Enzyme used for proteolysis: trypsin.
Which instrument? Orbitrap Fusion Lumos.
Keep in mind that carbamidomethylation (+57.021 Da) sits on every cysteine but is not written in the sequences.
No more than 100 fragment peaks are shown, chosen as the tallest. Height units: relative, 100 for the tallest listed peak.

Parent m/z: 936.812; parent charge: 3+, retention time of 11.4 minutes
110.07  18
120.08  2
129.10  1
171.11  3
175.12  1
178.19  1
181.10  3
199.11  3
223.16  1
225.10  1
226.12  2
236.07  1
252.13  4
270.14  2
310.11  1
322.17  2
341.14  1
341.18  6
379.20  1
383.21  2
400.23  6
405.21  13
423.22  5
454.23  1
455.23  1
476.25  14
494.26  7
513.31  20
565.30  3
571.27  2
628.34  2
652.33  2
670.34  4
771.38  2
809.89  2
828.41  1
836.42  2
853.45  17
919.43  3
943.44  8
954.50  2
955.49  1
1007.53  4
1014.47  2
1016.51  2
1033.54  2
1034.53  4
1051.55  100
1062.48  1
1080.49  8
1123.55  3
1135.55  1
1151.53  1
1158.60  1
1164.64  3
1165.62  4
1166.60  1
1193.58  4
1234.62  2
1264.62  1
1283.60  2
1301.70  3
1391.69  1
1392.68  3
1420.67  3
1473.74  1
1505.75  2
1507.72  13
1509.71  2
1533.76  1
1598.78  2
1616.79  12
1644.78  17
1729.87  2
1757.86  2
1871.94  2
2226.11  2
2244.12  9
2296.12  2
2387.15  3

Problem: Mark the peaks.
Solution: 175.12 is y1 +R | 400.23 is y3 +PQ | 513.31 is y4 +L | 628.34 is y5 +D | 853.45 is y7 +PQ | 954.50 is y8 +T | 1051.55 is y9 +P | 1164.64 is y10 +I | 1301.70 is y11 +H | 1473.74 is y13 +GD | 1016.51 is y18++ | 2244.12 is y20 +PD | 322.17 is b3 +(-17.03)-QLP | 423.22 is b4 +T | 494.26 is b5 +A | 565.30 is b6 +A | 1135.55 is b11 | 1234.62 is b12 +V | 1507.72 is b15 +TGD | 1644.78 is b16 +H | 1757.86 is b17 +I | 2296.12 is b22 | 836.42 is y7-NH3 | 1033.54 is y9-H2O | 1034.53 is y9-NH3 | 1007.53 is y18-H2O++ | 2226.11 is y20-H2O | 405.21 is b4-H2O | 476.25 is b5-H2O | 1616.79 is a16 | 1729.87 is a17 | 171.11 is int. PT-CO | 181.10 is int. PT-H2O | 199.11 is int. PT | 226.12 is int. PQ | 252.13 is int. PTA-H2O | 270.14 is int. PTA | 310.11 is int. GDH | 341.14 is int. PQD | 341.18 is int. PDK | 652.33 is int. PTPQDL | 670.34 is int. PDKTEV | 110.07 is immonium H

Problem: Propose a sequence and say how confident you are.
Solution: (-17.03)-QLPTAAPDKTEVTGDHIPTPQDLPQR
Probability correct: 0.99

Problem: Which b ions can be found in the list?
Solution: b3, b4, b5, b6, b11, b12, b15, b16, b17 and b22.

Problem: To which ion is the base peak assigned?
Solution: The peak at m/z 1051.55 is the ion y9, which here means the last 9 residues (PTPQDLPQR), charge 1+.